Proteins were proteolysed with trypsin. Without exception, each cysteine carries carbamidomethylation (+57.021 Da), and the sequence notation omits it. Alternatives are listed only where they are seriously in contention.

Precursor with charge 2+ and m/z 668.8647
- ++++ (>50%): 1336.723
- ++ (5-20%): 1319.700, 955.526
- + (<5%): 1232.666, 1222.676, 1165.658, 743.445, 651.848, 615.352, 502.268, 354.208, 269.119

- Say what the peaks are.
  502.27 -> y4 | 615.35 -> y5 | 743.45 -> y6 | 955.53 -> y8 | 1165.66 -> y10 | 1222.68 -> y11 | 269.12 -> b3 | 1336.72 -> p

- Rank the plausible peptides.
  NGPLPDKLQQAR - very high

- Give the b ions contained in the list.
  b3.

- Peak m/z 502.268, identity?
  The m/z 502.268 peak is y4, meaning the last 4 residues (QQAR), charge 1+.